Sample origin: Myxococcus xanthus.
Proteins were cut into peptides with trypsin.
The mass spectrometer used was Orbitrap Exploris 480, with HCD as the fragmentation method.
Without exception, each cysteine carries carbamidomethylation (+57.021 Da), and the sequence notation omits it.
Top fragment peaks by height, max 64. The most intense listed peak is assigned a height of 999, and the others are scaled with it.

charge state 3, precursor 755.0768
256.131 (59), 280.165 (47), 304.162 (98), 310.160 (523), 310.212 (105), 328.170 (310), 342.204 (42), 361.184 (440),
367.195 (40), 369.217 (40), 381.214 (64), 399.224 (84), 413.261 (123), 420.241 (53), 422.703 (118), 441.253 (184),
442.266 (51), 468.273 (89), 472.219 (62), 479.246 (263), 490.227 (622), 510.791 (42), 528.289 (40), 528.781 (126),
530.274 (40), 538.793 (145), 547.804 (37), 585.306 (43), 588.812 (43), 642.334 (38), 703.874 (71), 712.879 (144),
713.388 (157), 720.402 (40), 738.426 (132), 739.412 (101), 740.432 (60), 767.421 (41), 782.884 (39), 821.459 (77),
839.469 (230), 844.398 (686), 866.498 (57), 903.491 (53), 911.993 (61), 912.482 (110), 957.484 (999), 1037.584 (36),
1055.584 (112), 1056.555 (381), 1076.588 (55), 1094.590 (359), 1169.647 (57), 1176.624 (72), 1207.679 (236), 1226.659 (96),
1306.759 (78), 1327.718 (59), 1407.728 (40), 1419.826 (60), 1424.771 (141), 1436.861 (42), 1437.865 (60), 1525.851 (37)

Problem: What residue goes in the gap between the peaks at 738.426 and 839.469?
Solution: With a residue mass of 101.048, threonine (T) matches the gap of 101.043.

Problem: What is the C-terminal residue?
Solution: Arginine (R)

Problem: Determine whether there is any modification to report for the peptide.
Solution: Yes, it carries biotinylation on K15.

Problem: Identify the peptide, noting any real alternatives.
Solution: MPVIPTVTPTGLVLK[+226.0776]EGER [0.90]

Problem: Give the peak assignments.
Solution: 304.162 is y2, 361.184 is y3, 490.227 is y4, 844.398 is y5, 422.703 is y5²⁺, 957.484 is y6, 479.246 is y6²⁺, 1056.555 is y7, 528.781 is y7²⁺, 1169.647 is y8, 1226.659 is y9, 1327.718 is y10, 1424.771 is y11, 712.879 is y11²⁺, 911.993 is y15²⁺, 328.170 is b3, 441.253 is b4, 738.426 is b7, 839.469 is b8, 1037.584 is b10, 1094.590 is b11, 1207.679 is b12, 1306.759 is b13, 1419.826 is b14, 472.219 is y4-H2O, 1407.728 is y11-NH3, 703.874 is y11-H2O²⁺, 903.491 is y15-NH3²⁺, 310.160 is b3-H2O, 720.402 is b7-H2O, 821.459 is b8-H2O, 1076.588 is b11-H2O, 413.261 is a4, 256.131 is int(PTG), 310.212 is int(PVI), 369.217 is int(PTGL), 399.224 is int(PTVT), 713.388 is y11²⁺+i

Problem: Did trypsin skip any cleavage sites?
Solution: It has none.

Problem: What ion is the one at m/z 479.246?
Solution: The signal at m/z 479.246 corresponds to y6²⁺, namely the last 6 residues (LKEGER), charge 2+.

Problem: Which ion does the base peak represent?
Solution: The ion y6 gives the peak at m/z 957.484; it corresponds to the last 6 residues (LKEGER), charge 1+.